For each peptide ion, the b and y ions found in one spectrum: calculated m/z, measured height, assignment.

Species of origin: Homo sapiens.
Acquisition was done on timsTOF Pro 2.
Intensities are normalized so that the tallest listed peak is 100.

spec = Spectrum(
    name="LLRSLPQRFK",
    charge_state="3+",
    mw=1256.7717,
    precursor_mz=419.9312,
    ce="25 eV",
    ms2=[(294.1812, 61, "y2"), (338.2005, 36, "y5²⁺"), (383.2765, 18, "b3"), (450.2823, 32, "y3"), (470.3085, 17, "b4"), (482.8062, 54, "b8²⁺"), (516.3091, 37, "y8²⁺"), (572.8511, 76, "y9²⁺"), (578.3409, 100, "y4"), (583.3926, 44, "b5"), (675.3937, 93, "y5"), (788.4777, 29, "y6")]
)

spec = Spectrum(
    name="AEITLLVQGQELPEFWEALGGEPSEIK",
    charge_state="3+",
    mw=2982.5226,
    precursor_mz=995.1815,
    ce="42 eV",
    ms2=[(314.1711, 32, "b3"), (415.2187, 36, "b4"), (476.2715, 14, "y4"), (528.3028, 31, "b5"), (573.3243, 30, "y5"), (641.3868, 66, "b6"), (658.3301, 29, "y12²⁺"), (702.3668, 21, "y6"), (731.8643, 23, "y13²⁺"), (740.4553, 19, "b7"), (759.3883, 30, "y7"), (816.4098, 100, "y8"), (844.9119, 11, "y15²⁺"), (868.5139, 3, "b8"), (901.4540, 24, "y16²⁺"), (925.5353, 22, "b9"), (929.4938, 20, "y9"), (965.9753, 23, "y17²⁺"), (1000.5309, 40, "y10"), (1122.5446, 15, "y20²⁺"), (1129.5735, 25, "y11"), (1172.0789, 20, "y21²⁺"), (1182.6365, 37, "b11"), (1228.6208, 19, "y22²⁺"), (1295.7206, 11, "b12"), (1315.6528, 8, "y12"), (1462.7213, 14, "y13"), (1668.8843, 13, "b15"), (1688.8167, 24, "y15")]
)

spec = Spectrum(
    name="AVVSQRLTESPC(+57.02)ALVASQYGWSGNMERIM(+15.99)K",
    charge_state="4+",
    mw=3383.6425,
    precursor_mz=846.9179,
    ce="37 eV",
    ms2=[(270.1812, 21, "b3"), (357.2133, 31, "b4"), (469.2333, 17, "y7²⁺"), (536.2933, 41, "b10²⁺"), (541.2601, 46, "y9²⁺"), (563.3334, 3, "y4"), (634.2997, 27, "y10²⁺"), (641.3729, 31, "b6"), (662.8105, 35, "y11²⁺"), (664.8350, 39, "b12²⁺"), (692.3760, 31, "y5"), (700.3536, 45, "b13²⁺"), (744.3421, 28, "y12²⁺"), (754.4570, 25, "b7"), (756.8956, 32, "b14²⁺"), (808.3714, 37, "y13²⁺"), (841.9484, 41, "b16²⁺"), (851.8875, 62, "y14²⁺"), (855.5047, 19, "b8"), (887.4060, 82, "y15²⁺"), (936.9402, 35, "y16²⁺"), (937.4594, 30, "y7"), (984.5472, 25, "b9"), (993.4822, 69, "y17²⁺"), (994.4808, 68, "y8"), (1029.0007, 45, "y18²⁺"), (1059.5360, 46, "b20²⁺"), (1071.5793, 39, "b10"), (1081.5128, 36, "y9"), (1109.0161, 28, "y19²⁺"), (1157.5425, 100, "y20²⁺"), (1265.5798, 26, "y22²⁺"), (1267.5922, 19, "y10"), (1324.6136, 22, "y11"), (1328.6627, 16, "b12"), (1399.6998, 19, "b13"), (1512.7839, 13, "b14")]
)

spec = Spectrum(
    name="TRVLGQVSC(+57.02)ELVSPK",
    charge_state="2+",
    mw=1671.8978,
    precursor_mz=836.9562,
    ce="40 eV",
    ms2=[(244.1656, 65, "y2"), (331.1976, 74, "y3"), (430.2660, 70, "y4"), (470.3085, 65, "b4"), (543.3501, 60, "y5"), (655.3886, 79, "b6"), (841.4890, 24, "b8"), (919.4553, 44, "y8"), (1130.5623, 58, "b10"), (1203.6038, 9, "y11"), (1243.6464, 65, "b11"), (1342.7147, 7, "b12"), (1429.7468, 100, "b13")]
)

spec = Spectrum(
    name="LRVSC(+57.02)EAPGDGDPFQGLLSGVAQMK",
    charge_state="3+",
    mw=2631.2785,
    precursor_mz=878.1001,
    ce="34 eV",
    ms2=[(373.1867, 85, "b6²⁺"), (456.2929, 60, "b4"), (477.2490, 41, "y4"), (502.2839, 96, "y10²⁺"), (543.2559, 56, "b10²⁺"), (566.3132, 75, "y11²⁺"), (571.7666, 96, "b11²⁺"), (616.3235, 52, "b5"), (629.2800, 76, "b12²⁺"), (633.3389, 59, "y6"), (688.3738, 90, "y13²⁺"), (720.3709, 69, "y7"), (745.3661, 85, "b6"), (751.3406, 48, "b14²⁺"), (774.3979, 94, "y15²⁺"), (815.3699, 80, "b15²⁺"), (816.4033, 86, "b7"), (833.4550, 55, "y8"), (843.8807, 38, "b16²⁺"), (900.4227, 80, "b17²⁺"), (908.9485, 52, "y18²⁺"), (944.4671, 61, "y19²⁺"), (946.5390, 34, "y9"), (956.9647, 69, "b18²⁺"), (970.4775, 50, "b9"), (1000.4807, 64, "b19²⁺"), (1003.5605, 31, "y10"), (1078.5256, 50, "b21²⁺"), (1085.5044, 100, "b10"), (1114.0442, 57, "b22²⁺"), (1131.6190, 41, "y11"), (1142.5259, 40, "b11"), (1257.5529, 41, "b12"), (1278.6875, 40, "y12"), (1354.6056, 38, "b13"), (1375.7402, 20, "y13")]
)

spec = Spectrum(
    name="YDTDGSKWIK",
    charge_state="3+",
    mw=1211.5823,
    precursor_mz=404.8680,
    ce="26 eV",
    ms2=[(417.2294, 47, "y7²⁺"), (446.2762, 100, "y3"), (467.7533, 45, "y8²⁺"), (525.2667, 37, "y9²⁺"), (574.3712, 48, "y4"), (661.4032, 29, "y5"), (718.4246, 24, "y6"), (833.4516, 54, "y7")]
)

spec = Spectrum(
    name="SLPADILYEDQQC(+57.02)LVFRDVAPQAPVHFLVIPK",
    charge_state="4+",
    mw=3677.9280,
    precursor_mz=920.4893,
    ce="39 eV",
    ms2=[(357.2496, 61, "y3"), (369.2133, 45, "b4"), (484.2402, 76, "b5"), (525.3289, 86, "y9²⁺"), (597.3243, 50, "b6"), (673.4032, 100, "y12²⁺"), (708.9218, 60, "y13²⁺"), (710.4083, 95, "b7"), (716.4705, 27, "y6"), (853.5294, 82, "y7"), (1002.5142, 80, "b9"), (1017.0884, 78, "y18²⁺"), (1049.6506, 53, "y9"), (1153.6458, 45, "y20²⁺"), (1345.7991, 18, "y12"), (1364.1760, 73, "b24²⁺")]
)

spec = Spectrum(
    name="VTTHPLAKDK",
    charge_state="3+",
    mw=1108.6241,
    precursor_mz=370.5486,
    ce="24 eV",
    ms2=[(262.1397, 48, "y2"), (390.2347, 55, "y3"), (404.7374, 91, "y7²⁺"), (505.7851, 100, "y9²⁺"), (574.3559, 81, "y5"), (671.4086, 87, "y6")]
)

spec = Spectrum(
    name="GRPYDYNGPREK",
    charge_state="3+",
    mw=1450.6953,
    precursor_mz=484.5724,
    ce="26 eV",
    ms2=[(293.6690, 47, "y5²⁺"), (311.1826, 31, "b3"), (350.6905, 37, "y6²⁺"), (432.2221, 28, "y7²⁺"), (433.6932, 16, "b7²⁺"), (474.2459, 14, "b4"), (529.3093, 40, "y4"), (586.3307, 63, "y5"), (588.7809, 16, "b10²⁺"), (589.2729, 100, "b5"), (619.7936, 24, "y10²⁺"), (653.3022, 65, "b11²⁺"), (700.3737, 33, "y6"), (752.3362, 47, "b6"), (863.4370, 29, "y7"), (866.3792, 12, "b7"), (923.4006, 23, "b8"), (1141.5272, 7, "y9")]
)

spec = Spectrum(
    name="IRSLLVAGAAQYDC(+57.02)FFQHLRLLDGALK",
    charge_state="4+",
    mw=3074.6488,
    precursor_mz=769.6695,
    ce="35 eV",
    ms2=[(331.2340, 48, "y3"), (377.2527, 9, "b7²⁺"), (388.2554, 46, "y4"), (405.7634, 65, "b8²⁺"), (441.2820, 56, "b9²⁺"), (470.3085, 26, "b4"), (476.8005, 46, "b10²⁺"), (499.8215, 25, "y9²⁺"), (503.2824, 37, "y5"), (540.8298, 19, "b11²⁺"), (583.3926, 42, "b5"), (616.3665, 27, "y6"), (622.3615, 46, "b12²⁺"), (632.3802, 10, "y11²⁺"), (679.8750, 26, "b13²⁺"), (682.4610, 78, "b6"), (705.9144, 34, "y12²⁺"), (729.4505, 19, "y7"), (753.4981, 29, "b7"), (759.8903, 42, "b14²⁺"), (779.4487, 50, "y13²⁺"), (810.5196, 100, "b8"), (833.4245, 48, "b15²⁺"), (859.4640, 48, "y14²⁺"), (881.5567, 35, "b9"), (885.5516, 28, "y8"), (916.9774, 43, "y15²⁺"), (952.5938, 49, "b10"), (998.5091, 84, "y16²⁺"), (1039.5175, 56, "b18²⁺"), (1062.5385, 51, "y17²⁺"), (1080.6525, 26, "b11"), (1098.0570, 34, "y18²⁺"), (1133.5756, 26, "y19²⁺"), (1162.0862, 34, "y20²⁺"), (1174.1101, 30, "b20²⁺"), (1197.6047, 18, "y21²⁺"), (1230.6521, 15, "b21²⁺"), (1247.1390, 26, "y22²⁺")]
)

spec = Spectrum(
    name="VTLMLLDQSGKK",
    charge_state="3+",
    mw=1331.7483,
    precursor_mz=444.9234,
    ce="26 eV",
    ms2=[(201.1234, 61, "b2"), (445.2479, 84, "b4"), (510.2813, 46, "y9²⁺"), (558.3320, 55, "b5"), (566.8234, 71, "y10²⁺"), (593.8287, 47, "b11²⁺"), (617.3472, 100, "y11²⁺"), (775.4308, 51, "y7"), (1001.5336, 36, "b9"), (1019.5554, 17, "y9")]
)